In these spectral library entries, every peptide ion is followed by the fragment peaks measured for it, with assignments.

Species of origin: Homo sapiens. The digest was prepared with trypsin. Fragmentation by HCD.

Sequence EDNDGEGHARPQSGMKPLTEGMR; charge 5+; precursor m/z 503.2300
110.071 10 "Imm-H" | 129.102 39 | 139.050 16 |
149.045 7 | 150.019 11 | 155.082 14 |
167.045 9 | 175.119 23 "y1" | 181.061 92 |
183.149 22 | 185.056 17 | 189.087 8 |
195.088 7 | 199.071 63 | 209.056 19 |
211.144 11 | 217.082 10 "a2" | 227.066 94 "b2-H2O" |
230.078 16 | 233.132 24 | 252.098 7 |
260.197 10 | 261.127 16 | 278.077 19 |
281.051 24 | 296.088 26 | 299.062 53 |
300.061 11 | 313.114 6 | 323.098 15 |
324.080 11 | 341.109 45 "b3-H2O" | 342.097 11 "b3-NH3" |
359.028 7 | 360.195 27 | 363.181 57 "y3" |
375.093 24 | 392.121 11 | 393.103 16 |
393.203 11 "y7-H2O++" | 402.208 30 "y7++" | 409.231 20 |
410.132 8 | 415.037 18 | 421.100 8 |
439.110 14 | 456.137 13 "b4-H2O" | 463.989 16 |
464.240 17 | 471.768 10 | 474.215 7 "y4-H2O" |
489.022 7 | 489.226 9 | 489.423 8 |
492.223 41 "y4" | 492.824 12 | 493.023 9 |
506.253 7 | 510.504 74 | 510.753 60 |
530.753 9 | 535.260 17 | 539.261 30 |
539.513 21 | 539.762 30 | 553.620 21 "y15+++" |
555.008 7 | 559.016 7 | 559.264 11 |
559.515 15 | 563.512 15 | 563.765 26 |
564.017 17 | 568.020 6 | 568.272 12 |
583.296 25 | 587.771 8 | 588.270 8 |
592.271 7 | 592.776 8 | 593.271 100 "y5" |
595.267 13 | 599.307 7 "y16+++" | 618.315 18 "y17+++" |
618.801 7 | 618.986 15 | 620.297 7 |
629.310 7 "internal-PQSGMK" | 645.324 8 | 647.336 35 |
680.342 24 "y19+++" | 702.350 12 | 706.358 21 "y6" |
711.353 19 | 716.365 8 "y13++" | 716.858 7 |
746.401 25 | 803.410 44 "y7" | 815.436 8 |
922.423 7
Conf.: 99%

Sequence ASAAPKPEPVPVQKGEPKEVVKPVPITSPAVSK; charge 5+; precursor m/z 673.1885
113.071 5 | 129.103 44 "y1-H2O" | 131.082 18 "a2" |
147.113 6 "y1" | 159.077 27 "b2" | 169.134 21 "internal-PV-CO" |
173.128 4 | 183.149 12 "internal-PI-CO" | 197.129 15 "internal-PV" |
211.144 7 "internal-PI" | 212.103 29 "b3-H2O" | 226.155 26 "internal-PK" |
227.103 4 "internal-PE" | 228.170 4 "internal-VK" | 230.114 23 "b3" |
234.145 12 "y2" | 240.134 4 "internal-AAP" | 251.155 5 "y5++" |
273.156 9 "a4" | 294.181 4 "internal-PVP" | 301.151 21 "b4" |
324.155 4 "internal-PEP" | 325.188 10 "internal-PVQ" | 325.223 4 "internal-VKP" |
376.701 9 "b8++" | 389.708 5 | 416.222 6 "b9-H2O++" |
425.228 32 "b9++" | 441.258 4 "y9-H2O++" | 450.264 51 "y9++" |
452.250 11 "internal-PKPE" | 453.282 4 "internal-PVQK" | 460.765 7 |
475.263 4 | 499.258 6 | 501.304 12 "y5" |
505.968 6 | 506.303 9 | 549.304 18 "internal-PKPEP" |
566.682 4 | 580.790 7 | 588.335 9 "y6" |
592.694 11 "y17+++" | 596.340 9 | 604.357 20 |
604.608 39 | 604.858 26 | 612.373 7 "y12++" |
620.339 4 | 620.378 4 | 639.345 9 "internal-PVQKGE" |
648.372 18 "internal-PKPEPV" | 659.381 7 | 660.389 23 |
669.986 4 | 689.383 29 "y7" | 691.378 5 |
709.917 7 | 710.161 4 | 721.757 4 |
734.094 4 | 740.095 5 "y21+++" | 752.395 48 "b8" |
758.450 23 | 766.199 5 | 766.447 14 |
766.699 6 | 769.113 8 | 773.459 7 |
776.459 4 | 783.959 6 | 784.210 9 |
784.459 8 "y8-H2O" | 790.449 6 | 793.929 8 "b16++" |
801.717 19 | 801.966 25 | 805.473 100 "y23+++" |
821.803 9 "b24+++" | 823.722 9 | 823.977 8 |
860.450 4 | 863.514 5 | 870.847 6 "y25+++" |
871.181 12 "y25+++ isotope" | 888.533 5 "y17++" | 899.520 44 "y9" |
911.421 6 | 946.209 10 "y27+++" | 946.545 19 "y27+++ isotope" |
948.516 29 "b10" | 969.557 5 | 981.567 4 "y19++" |
982.068 9 "y19++ isotope" | 1045.621 6 "y20++" | 1063.611 4 |
1095.642 24 "y11" | 1191.684 6 | 1208.200 4 |
1319.761 4
Conf.: 99%

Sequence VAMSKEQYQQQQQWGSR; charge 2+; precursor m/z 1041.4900
104.053 16 "Imm-M" | 128.071 2 | 129.102 41 |
132.670 2 | 143.118 3 "a2" | 147.113 3 |
154.235 2 | 169.098 2 | 171.113 14 "b2" |
175.119 24 "y1" | 192.821 2 | 216.134 37 "internal-SK" |
219.080 3 "internal-MS" | 240.135 2 | 257.132 8 |
258.109 2 "internal-EQ" | 262.151 15 "y2" | 302.153 12 "b3" |
319.173 88 "y3" | 344.164 2 | 347.174 14 "internal-MSK" |
349.190 3 | 361.191 3 "a4" | 371.175 4 "b4-H2O" |
389.186 19 "b4" | 406.213 2 | 413.287 2 |
418.214 3 "internal-AMSK" | 452.885 2 | 467.561 2 |
470.310 2 | 499.272 4 "b5-H2O" | 505.253 59 "y4" |
517.281 22 "b5" | 616.285 3 "y5-NH3" | 628.313 19 "b6-H2O" |
629.028 2 | 633.310 28 "y5" | 646.322 43 "b6" |
663.351 4 | 697.882 3 | 739.351 3 |
744.340 3 "y6-NH3" | 757.357 2 "b7-NH3" | 761.369 37 "y6" |
767.342 4 | 771.078 2 | 774.382 30 "b7" |
802.419 2 | 842.200 2 | 847.405 19 "y13++" |
852.877 2 | 872.399 3 "y7-NH3" | 882.409 9 "b14++" |
889.427 39 "y7" | 890.923 45 "y14++" | 903.072 2 |
909.445 4 "a8" | 910.461 3 | 919.425 3 |
936.945 2 | 937.445 28 "b8" | 946.591 2 |
947.442 3 "y15-H2O++" | 947.933 7 "y15-NH3++" | 948.047 2 |
954.465 3 | 956.443 40 "y15++" | 983.946 3 |
991.955 13 "y16++" | 999.480 4 "y8-H2O" | 1000.470 3 |
1011.988 3 | 1015.458 3 | 1017.488 47 "y8" |
1023.487 7 | 1023.974 4 | 1024.477 15 |
1032.492 32 "parent-H2O++" | 1032.984 100 "parent-NH3++" | 1049.473 2 |
1065.502 20 "b9" | 1145.545 59 "y9" | 1176.545 7 "b10-NH3" |
1193.559 13 "b10" | 1291.581 3 "y10-NH3" | 1308.608 55 "y10" |
1321.623 10 "b11" | 1373.082 2 | 1398.961 2 |
1419.639 9 "y11-NH3" | 1436.668 46 "y11" | 1449.677 10 "b12" |
1548.695 3 "y12-NH3" | 1565.713 57 "y12" | 1577.736 14 "b13" |
1693.786 9 | 1763.824 12 "b14" | 1780.822 7 "y14" |
1782.825 3
Conf.: 90%

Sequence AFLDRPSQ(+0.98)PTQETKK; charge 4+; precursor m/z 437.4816
120.081 100 "Imm-F" | 129.094 1 | 129.103 25 "y1-H2O" |
130.086 4 "y1-NH3" | 136.076 1 | 147.113 9 "y1" |
171.113 4 "internal-PT-CO" | 181.098 2 "internal-PT-H2O" | 183.113 1 |
191.118 66 "a2" | 199.108 4 "internal-PT" | 201.123 2 |
212.140 2 "internal-TK-H2O" | 219.113 15 "b2" | 230.150 5 "internal-TK" |
233.165 10 "internal-FL-CO" | 255.109 1 | 258.107 1 "internal-QE" |
261.160 1 "internal-FL" | 272.136 1 "internal-DR" | 275.208 3 "y2" |
308.672 1 "y5-NH3++" | 314.135 1 "internal-PSQ(+0.98)" | 323.175 1 |
335.679 3 | 340.672 2 | 341.188 1 |
349.678 3 | 359.193 1 "y6-NH3++" | 376.256 9 "y3" |
385.220 8 "internal-LDR" | 398.204 6 | 407.230 8 "y7-H2O++" |
407.723 5 "y7-NH3++" | 414.708 1 | 416.233 29 "y7++" |
419.719 2 "y14++++" | 425.720 1 | 426.221 1 |
428.230 1 | 439.725 1 | 442.244 2 |
448.235 1 | 448.735 3 | 456.215 4 |
466.573 2 | 469.240 1 | 470.237 5 "internal-RPSQ(+0.98)" |
472.577 6 "y12+++" | 487.289 4 "y4-H2O" | 498.264 2 |
498.596 6 | 504.268 17 | 504.934 7 |
505.302 11 "y4" | 510.270 12 "y13+++" | 518.295 1 |
532.289 2 "internal-FLDR" | 541.308 4 | 551.297 2 |
553.297 1 | 557.266 8 | 559.289 2 "y14+++" |
559.760 1 | 567.251 1 | 569.307 8 |
585.262 17 | 597.302 2 | 598.324 2 |
615.348 4 "y5-H2O" | 616.334 11 "y5-NH3" | 633.358 17 "y5" |
641.842 1 "y11-H2O++" | 650.844 5 "y11++" | 668.337 2 |
670.352 16 | 680.335 4 | 682.330 3 |
685.354 2 "internal-PTQETK" | 690.354 2 | 697.371 1 |
698.348 52 | 700.849 3 | 708.360 18 "y12++" |
716.395 3 "y6-H2O" | 734.403 17 "y6" | 736.396 2 |
744.385 3 | 745.398 1 | 764.902 4 "y13++" |
765.400 4 "y13++ isotope" | 813.444 5 "y7-H2O" | 831.456 19 "y7" |
845.421 9 | 846.412 4 | 878.437 4 |
896.445 4 | 916.453 1 "b8" | 1254.598 1 |
1490.488 1
Conf.: 99%

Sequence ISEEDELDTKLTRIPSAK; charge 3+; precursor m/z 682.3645
102.055 5 "Imm-E" | 120.081 2 | 128.107 1 |
129.103 9 "y1-H2O" | 130.086 2 "y1-NH3" | 131.118 1 |
136.076 2 | 147.113 4 "y1" | 173.129 21 "a2" |
183.113 7 "b2-H2O" | 189.087 3 "internal-SE-CO" | 199.071 3 "internal-SE-H2O" |
201.124 19 "b2" | 217.082 5 "internal-SE" | 218.150 2 "y2" |
240.135 1 | 241.083 1 "internal-EE-H2O" | 242.150 1 |
244.166 1 | 245.077 2 "internal-ED" | 259.093 2 "internal-EE" |
312.156 7 "b3-H2O" | 330.166 2 "b3" | 346.125 3 "internal-SEE" |
356.110 1 "internal-EED-H2O" | 374.120 1 "internal-EED" | 402.235 11 "y4" |
461.153 2 "internal-SEED" | 515.320 2 "y5" | 557.851 10 "y10++" |
603.651 1 | 603.986 1 | 609.655 12 |
615.366 6 "y11++" | 615.657 4 "y16+++" | 639.002 2 |
644.669 11 "y17+++" | 671.420 1 "y6" | 671.907 9 "y12++" |
676.362 3 "parent-H2O+++" | 703.279 1 "b6" | 703.337 1 |
727.424 2 "y13-H2O++" | 736.429 10 "y13++" | 772.470 4 "y7" |
793.942 20 "y14++" | 818.305 1 | 829.710 2 |
849.458 6 "y15-H2O++" | 857.923 2 | 858.466 25 "y15++" |
885.551 5 "y8" | 893.449 2 | 902.456 5 |
904.979 2 | 913.980 10 "y16-H2O++" | 922.985 45 "y16++" |
939.484 1 | 948.983 5 | 957.495 10 "y17-H2O++" |
966.501 100 "y17++" | 968.956 1 | 971.496 4 |
1013.648 2 "y9" | 1104.567 1 | 1114.695 5 "y10" |
1229.718 2 "y11" | 1530.761 2 "b13"
Conf.: 99%